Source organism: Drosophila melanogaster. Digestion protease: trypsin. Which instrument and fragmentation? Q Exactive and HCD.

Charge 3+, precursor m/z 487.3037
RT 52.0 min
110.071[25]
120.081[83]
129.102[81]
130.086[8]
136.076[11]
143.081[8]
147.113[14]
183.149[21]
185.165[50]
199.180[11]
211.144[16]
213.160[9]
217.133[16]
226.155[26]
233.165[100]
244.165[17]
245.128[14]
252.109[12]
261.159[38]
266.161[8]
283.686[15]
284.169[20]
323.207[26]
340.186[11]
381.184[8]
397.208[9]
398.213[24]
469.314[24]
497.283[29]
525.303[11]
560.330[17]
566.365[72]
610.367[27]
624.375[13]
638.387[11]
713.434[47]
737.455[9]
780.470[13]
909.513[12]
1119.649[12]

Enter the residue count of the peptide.
Its length is 13 residues.

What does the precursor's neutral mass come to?
1458.889 Da, calculated as (m/z − 1.00728) × 3.

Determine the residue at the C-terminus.
Lysine (K)

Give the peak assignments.
110.071: imm. H
129.102: y1-H2O+
130.086: y1-NH3+
147.113: y1+
185.165: a2+
211.144: b4-NH3++
213.160: b2+
266.161: y2-H2O+
284.169: y2+
340.186: int. PLE
381.184: y3-NH3+
397.208: int. PLEG
398.213: y3+
497.283: y4+
560.330: y10++
610.367: y5+
624.375: y11++
737.455: b7+
780.470: y7+
909.513: y8+
1119.649: y10+

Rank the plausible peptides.
#1 VIKPLEGLLVNHK	0.99

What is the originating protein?
H/ACA ribonucleoprotein complex subunit 4 (Nop60B, O44081), residues 283 to 295; it is shared, with other genes numbering 1.